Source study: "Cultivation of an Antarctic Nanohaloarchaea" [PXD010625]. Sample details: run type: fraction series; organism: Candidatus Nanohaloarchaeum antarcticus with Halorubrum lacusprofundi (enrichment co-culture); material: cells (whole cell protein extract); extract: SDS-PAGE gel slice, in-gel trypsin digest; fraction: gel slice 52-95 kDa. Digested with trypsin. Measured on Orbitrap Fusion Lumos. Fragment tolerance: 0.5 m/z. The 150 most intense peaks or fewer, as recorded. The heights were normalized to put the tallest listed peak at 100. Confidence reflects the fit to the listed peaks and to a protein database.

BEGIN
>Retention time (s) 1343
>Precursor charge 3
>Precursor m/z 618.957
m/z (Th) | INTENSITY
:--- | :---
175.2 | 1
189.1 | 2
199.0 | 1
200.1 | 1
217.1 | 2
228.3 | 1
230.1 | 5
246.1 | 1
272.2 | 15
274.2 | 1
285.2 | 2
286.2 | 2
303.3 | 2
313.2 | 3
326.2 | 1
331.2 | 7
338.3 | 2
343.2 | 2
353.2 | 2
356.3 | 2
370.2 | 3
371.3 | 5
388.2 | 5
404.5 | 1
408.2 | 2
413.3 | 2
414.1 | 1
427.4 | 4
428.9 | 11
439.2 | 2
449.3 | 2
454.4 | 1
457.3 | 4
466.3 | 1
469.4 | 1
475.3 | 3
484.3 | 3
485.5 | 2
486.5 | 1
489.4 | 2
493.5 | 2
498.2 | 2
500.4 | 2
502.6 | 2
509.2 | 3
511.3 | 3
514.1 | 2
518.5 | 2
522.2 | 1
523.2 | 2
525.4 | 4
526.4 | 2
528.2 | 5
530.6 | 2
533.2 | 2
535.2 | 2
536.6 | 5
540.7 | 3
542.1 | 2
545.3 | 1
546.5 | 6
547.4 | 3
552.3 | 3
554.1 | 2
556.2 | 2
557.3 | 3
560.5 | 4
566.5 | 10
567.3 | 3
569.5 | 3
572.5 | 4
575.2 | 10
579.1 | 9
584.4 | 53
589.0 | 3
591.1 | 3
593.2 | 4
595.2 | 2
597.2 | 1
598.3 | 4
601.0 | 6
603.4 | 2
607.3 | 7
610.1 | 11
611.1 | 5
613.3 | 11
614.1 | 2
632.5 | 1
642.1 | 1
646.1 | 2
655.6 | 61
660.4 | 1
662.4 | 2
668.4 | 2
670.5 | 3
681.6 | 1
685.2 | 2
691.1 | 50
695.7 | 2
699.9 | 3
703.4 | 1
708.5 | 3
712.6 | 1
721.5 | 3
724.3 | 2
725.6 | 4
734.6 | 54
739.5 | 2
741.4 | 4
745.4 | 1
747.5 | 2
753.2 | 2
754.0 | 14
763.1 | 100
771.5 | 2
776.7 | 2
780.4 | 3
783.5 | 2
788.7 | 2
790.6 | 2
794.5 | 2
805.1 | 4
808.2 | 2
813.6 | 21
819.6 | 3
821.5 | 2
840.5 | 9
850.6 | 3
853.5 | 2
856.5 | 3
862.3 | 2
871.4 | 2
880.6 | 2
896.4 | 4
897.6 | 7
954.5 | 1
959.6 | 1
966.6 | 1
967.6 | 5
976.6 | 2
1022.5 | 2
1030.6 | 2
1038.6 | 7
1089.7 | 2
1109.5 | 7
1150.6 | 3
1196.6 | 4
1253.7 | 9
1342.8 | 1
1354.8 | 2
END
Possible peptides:
- GGDTGSAAAPVDDRSPEPR [0.99]
PTMs: none | Chemical formula: C74H119N25O31 | Calculated monoisotopic mass: 1853.8504 Da | Explained intensity: 56% | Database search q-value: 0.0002 | Residues the ladder does not order: G1-D3, P10-D12, R14-E17, P18-R19
Ions assigned: b3 = 230.1 | y2 = 272.2 | b4 = 331.2 | b5-H2O = 370.2 | b5 = 388.2 | y7++ = 428.9 | b6-H2O = 457.3 | b6 = 475.3 | b7-H2O = 528.2 | y17-H2O+++ or y10-H2O++ = 575.2 | y10++ = 584.4 | p-H2O+++ = 613.3 | y12++ = 655.6 | y13++ = 691.1 | y14++ = 734.6 | y6 = 741.4 | y15-H2O++ = 754.0 | y15++ = 763.1 | y16++ = 813.6 | y7 = 856.5 | b14-NH3 = 1253.7